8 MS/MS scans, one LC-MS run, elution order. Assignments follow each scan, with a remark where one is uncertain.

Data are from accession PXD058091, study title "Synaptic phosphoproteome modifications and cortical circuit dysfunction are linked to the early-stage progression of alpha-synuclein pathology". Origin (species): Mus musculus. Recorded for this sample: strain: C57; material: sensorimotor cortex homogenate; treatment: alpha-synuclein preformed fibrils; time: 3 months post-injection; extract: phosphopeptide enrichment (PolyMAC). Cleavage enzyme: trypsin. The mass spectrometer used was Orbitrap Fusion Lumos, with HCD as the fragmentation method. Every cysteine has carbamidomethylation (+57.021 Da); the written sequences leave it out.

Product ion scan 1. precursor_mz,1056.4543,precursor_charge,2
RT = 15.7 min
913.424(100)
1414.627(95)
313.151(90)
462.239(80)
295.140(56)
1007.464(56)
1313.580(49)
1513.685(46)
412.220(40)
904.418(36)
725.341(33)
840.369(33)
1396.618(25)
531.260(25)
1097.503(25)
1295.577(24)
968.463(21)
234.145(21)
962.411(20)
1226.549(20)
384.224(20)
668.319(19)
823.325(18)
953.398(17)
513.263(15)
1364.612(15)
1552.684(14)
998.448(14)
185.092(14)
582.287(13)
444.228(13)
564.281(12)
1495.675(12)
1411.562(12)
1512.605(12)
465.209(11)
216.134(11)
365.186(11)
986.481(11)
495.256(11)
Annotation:
y2 234.145
y3 365.186
y4 462.239
y7 823.325
y12 1411.562
y13 1512.605
y17(2+) 962.411
y2-H2O 216.134
y4-H2O 444.228
y5-H3PO4 531.260
y6-H3PO4 668.319
y7-H3PO4 725.341
y8-H3PO4 840.369
y9-H3PO4 968.463
y10-H3PO4 1097.503
y11-H3PO4 1226.549
y12-H3PO4 1313.580
y13-H3PO4 1414.627
y14-H3PO4 1513.685
y17-H3PO4(2+) 913.424
b6-H2O 582.287
b15-H3PO4 1552.684
precursor-H3PO4(2+) 1007.464
internal-PS 185.092
internal-PSQ-H2O 295.140
internal-PSQ 313.151
internal-PSQV 412.220
Candidate peptides: {"STPSQVTSEEKDGHS(+79.97)PMSK": "99%"}
Error: +2.9 ppm
Neutral mass: 2110.894 Da

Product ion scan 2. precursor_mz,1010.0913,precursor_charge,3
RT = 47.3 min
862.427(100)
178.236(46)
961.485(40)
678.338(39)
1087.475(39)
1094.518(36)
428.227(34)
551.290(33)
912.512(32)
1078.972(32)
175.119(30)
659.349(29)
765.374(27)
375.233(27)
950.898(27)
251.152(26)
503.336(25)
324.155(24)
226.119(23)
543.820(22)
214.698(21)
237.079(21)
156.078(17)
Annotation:
y1 175.119
y3 375.233
y6 678.338
y7 765.374
y8 862.427
b6 659.349
y10-H3PO4 1094.518
internal-PPE 324.155
Candidate peptides: {"YKAQPAPPELNSES(+79.97)EDYS(+79.97)PSSSETVR": "45%", "YKAQPAPPELNS(+79.97)ESEDYS(+79.97)PSSSETVR": "40%"}
The doubt is over which residue is modified.
Neutral mass: 3027.252 Da

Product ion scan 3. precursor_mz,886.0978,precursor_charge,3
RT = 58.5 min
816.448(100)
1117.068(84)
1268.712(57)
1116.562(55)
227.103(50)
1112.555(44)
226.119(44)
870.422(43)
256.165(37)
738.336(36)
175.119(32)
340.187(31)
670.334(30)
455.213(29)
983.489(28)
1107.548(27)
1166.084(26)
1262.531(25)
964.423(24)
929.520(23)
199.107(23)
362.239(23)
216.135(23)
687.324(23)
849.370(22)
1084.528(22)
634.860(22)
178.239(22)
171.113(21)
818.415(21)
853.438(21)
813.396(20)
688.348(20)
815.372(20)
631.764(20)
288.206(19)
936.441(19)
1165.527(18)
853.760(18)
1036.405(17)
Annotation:
y3 362.239
y7 816.448
y8 929.520
y11 1268.712
y11(2+) 634.860
b2 199.107
y20-H3PO4(2+) 1116.562
a2 171.113
precursor-H3PO4(3+) 853.438
internal-PEL 340.187
internal-PELD 455.213
y20-H3PO4(2+)+i 1117.068
Candidate peptides: {"TPQPCSRPAS(+79.97)PEPELLPELDSKK": "75%", "TPQPCS(+79.97)RPASPEPELLPELDSKK": "15%"}
The doubt is over which residue is modified.
Neutral mass: 2655.272 Da

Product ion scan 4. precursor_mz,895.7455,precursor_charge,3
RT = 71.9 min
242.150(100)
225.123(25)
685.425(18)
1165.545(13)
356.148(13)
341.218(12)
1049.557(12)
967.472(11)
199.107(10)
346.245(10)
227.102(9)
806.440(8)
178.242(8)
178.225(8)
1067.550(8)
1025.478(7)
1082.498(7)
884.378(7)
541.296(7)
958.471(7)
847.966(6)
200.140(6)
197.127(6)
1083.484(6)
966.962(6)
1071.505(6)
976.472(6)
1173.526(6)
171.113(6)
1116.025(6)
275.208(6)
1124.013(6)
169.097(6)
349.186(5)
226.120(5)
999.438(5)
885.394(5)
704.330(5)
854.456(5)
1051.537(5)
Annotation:
y2 275.208
y3 346.245
y6 685.425
y10 1165.545
b2 242.150
b3 341.218
y20-H3PO4(2+) 1124.013
b2-NH3 225.123
internal-PT-CO 171.113
internal-VP 197.127
internal-PT 199.107
internal-AK 200.140
internal-PE 227.102
internal-PEE 356.148
Candidate peptides: {"LQVPTPEEMSNLT(+79.97)PESS(+79.97)PELAKK": "35%", "LQVPT(+79.97)PEEMSNLTPESS(+79.97)PELAKK": "30%", "LQVPTPEEMS(+79.97)NLTPESS(+79.97)PELAKK": "10%", "LQVPTPEEMSNLT(+79.97)PES(+79.97)SPELAKK": "5%"}
The doubt is over which residue is modified.
Neutral mass: 2684.215 Da

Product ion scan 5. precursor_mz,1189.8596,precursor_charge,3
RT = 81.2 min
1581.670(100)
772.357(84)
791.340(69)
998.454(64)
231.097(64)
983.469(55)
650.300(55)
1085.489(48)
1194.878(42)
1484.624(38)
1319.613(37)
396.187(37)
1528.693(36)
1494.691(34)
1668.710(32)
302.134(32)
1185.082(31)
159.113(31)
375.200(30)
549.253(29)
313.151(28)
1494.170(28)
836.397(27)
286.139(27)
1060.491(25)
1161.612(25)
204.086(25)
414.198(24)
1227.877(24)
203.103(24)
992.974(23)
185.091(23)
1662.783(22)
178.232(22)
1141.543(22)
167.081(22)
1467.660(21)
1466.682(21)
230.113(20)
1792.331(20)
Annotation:
y3 375.200
y8 772.357
y10 998.454
y11 1085.489
y14 1466.682
y16 1662.783
y19-H3PO4(2+) 992.974
y23-H3PO4(2+) 1185.082
b4-H3PO4 313.151
b16-H2O 1467.660
Candidate peptides: {"S(+79.97)VSGASTGLSSSPLSSPRS(+79.97)PVFSFSPEPGAGDEAR": "25%", "SVSGASTGLSSS(+79.97)PLSSPRS(+79.97)PVFSFSPEPGAGDEAR": "15%", "SVS(+79.97)GASTGLSSSPLSSPRS(+79.97)PVFSFSPEPGAGDEAR": "5%", "SVSGAS(+79.97)TGLSSSPLSSPRS(+79.97)PVFSFSPEPGAGDEAR": "5%"}
The doubt is over which residue is modified.
Neutral mass: 3566.557 Da

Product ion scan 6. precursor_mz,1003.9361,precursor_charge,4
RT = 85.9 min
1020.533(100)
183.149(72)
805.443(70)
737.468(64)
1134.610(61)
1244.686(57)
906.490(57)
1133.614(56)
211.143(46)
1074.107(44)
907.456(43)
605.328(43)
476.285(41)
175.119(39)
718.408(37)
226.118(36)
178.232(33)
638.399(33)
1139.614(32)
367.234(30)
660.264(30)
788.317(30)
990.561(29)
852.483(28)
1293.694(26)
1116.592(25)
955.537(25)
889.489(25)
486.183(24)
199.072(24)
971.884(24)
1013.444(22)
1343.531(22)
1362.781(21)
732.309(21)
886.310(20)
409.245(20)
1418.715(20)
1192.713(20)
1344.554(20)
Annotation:
y1 175.119
y4 476.285
y5 605.328
y6 718.408
y7 805.443
y8 906.490
y9 1020.533
y10 1133.614
b8 886.310
y10-NH3 1116.592
b6-H3PO4 660.264
b8-H3PO4 788.317
b10-H3PO4 1013.444
b13-H3PO4 1343.531
internal-PQ 226.118
internal-PSADD 486.183
y10+i 1134.610
Candidate peptides: {"KS(+79.97)MSEDAGPQESNPSADDFTSESTSDVLNTSLETVTR": "45%", "KSMS(+79.97)EDAGPQESNPSADDFTSESTSDVLNTSLETVTR": "45%"}
The doubt is over which residue is modified.
Neutral mass: 4011.715 Da

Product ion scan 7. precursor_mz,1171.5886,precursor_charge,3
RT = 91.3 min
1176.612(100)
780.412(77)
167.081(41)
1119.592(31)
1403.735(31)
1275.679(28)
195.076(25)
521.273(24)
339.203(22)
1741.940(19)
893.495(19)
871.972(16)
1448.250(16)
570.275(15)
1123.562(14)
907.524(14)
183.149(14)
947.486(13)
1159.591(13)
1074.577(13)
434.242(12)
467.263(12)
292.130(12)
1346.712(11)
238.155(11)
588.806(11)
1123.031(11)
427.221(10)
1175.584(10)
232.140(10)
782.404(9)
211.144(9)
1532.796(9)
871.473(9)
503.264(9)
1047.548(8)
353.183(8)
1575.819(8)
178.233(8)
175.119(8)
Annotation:
y1 175.119
y2 232.140
y6 570.275
y8 780.412
y9 893.495
y11 1119.592
y12 1176.612
y12(2+) 588.806
y13 1275.679
y14 1346.712
y15 1403.735
y18 1741.940
y18(2+) 871.473
y10-NH3(2+) 503.264
y12-NH3 1159.591
b5-H3PO4 434.242
b6-H3PO4 521.273
b10-H3PO4 947.486
b12-H3PO4 1175.584
internal-PL-CO 183.149
internal-PL 211.144
internal-PLQ 339.203
internal-PPAS 353.183
internal-PTLD 427.221
internal-PLQGA 467.263
y18(2+)+i 871.972
Candidate peptides: {"VS(+79.97)PPASPTLDVELGAGEAPLQGAVGPELPLGGSHGR": "60%", "VSPPAS(+79.97)PTLDVELGAGEAPLQGAVGPELPLGGSHGR": "30%"}
The doubt is over which residue is modified.
Neutral mass: 3511.744 Da

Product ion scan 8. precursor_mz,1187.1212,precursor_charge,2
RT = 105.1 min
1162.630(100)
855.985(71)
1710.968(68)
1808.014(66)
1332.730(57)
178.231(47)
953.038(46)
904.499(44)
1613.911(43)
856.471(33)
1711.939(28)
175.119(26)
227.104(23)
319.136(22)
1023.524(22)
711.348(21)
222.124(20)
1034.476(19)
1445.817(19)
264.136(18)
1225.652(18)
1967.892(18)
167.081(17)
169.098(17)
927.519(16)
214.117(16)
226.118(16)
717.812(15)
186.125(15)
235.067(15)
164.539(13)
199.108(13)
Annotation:
y1 175.119
y10 1162.630
y12 1332.730
y13 1445.817
y15 1613.911
y16 1710.968
y16(2+) 855.985
y17 1808.014
y18(2+) 953.038
internal-PA 169.098
Candidate peptides: {"LSTS(+79.97)PPPPAIAVPLLEMGFSLR": "45%", "LS(+79.97)TSPPPPAIAVPLLEMGFSLR": "30%", "LST(+79.97)SPPPPAIAVPLLEMGFSLR": "15%"}
The doubt is over which residue is modified.
Neutral mass: 2372.228 Da